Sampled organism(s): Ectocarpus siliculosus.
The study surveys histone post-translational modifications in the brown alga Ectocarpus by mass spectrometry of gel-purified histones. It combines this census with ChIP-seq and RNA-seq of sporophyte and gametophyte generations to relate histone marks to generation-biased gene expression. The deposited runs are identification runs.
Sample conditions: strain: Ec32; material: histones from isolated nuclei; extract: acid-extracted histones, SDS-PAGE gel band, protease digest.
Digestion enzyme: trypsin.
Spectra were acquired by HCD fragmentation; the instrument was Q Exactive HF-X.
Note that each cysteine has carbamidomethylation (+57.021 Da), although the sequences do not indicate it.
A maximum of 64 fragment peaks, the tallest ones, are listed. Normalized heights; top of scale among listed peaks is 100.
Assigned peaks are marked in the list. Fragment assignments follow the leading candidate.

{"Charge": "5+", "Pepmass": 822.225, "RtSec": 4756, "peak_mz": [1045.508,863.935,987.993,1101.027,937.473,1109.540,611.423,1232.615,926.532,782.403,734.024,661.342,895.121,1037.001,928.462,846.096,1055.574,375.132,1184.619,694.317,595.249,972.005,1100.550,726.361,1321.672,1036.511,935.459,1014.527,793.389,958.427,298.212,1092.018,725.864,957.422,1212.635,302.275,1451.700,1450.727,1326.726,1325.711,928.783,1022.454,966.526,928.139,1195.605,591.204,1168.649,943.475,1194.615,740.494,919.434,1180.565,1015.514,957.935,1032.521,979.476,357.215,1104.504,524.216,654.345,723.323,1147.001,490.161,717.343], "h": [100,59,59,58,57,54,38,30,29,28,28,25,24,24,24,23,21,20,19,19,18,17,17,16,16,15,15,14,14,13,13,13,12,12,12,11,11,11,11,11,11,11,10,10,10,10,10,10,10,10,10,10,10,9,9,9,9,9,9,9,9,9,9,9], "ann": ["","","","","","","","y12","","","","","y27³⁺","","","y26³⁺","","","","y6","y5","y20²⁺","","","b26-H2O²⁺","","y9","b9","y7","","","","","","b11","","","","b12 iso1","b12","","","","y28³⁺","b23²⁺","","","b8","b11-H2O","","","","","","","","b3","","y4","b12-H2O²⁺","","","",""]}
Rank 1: DKLPFVQDAPTIVFGADVNHPGAGNVSKPSIAAVVASM(ox)DR
ID confidence: very likely
Formula: C181H288N50O57S
Monoisotopic mass: 4106.0895 Da
Matched intensity: 23%
From protein: Argonaute 1 (AGO1, D7FQK3)
Protein positions: 687-726
Species: Ectocarpus siliculosus
Precursor neutral mass: 4106.089 Da
Order taken from the database: D1-L3, P4-D8, P10-T11, G15-H20, P21-A23, G24-K28, P29-I31, S37-R40
Further peaks fit a co-eluting peptide: DMQDTFYIEHEEGEEPLLLR/3 at m/z 822.05, with b3 375.13, b4 490.16, b5 591.20, y5 611.42, y8 926.53, y9 1055.57, y10 1184.62, y12 1450.73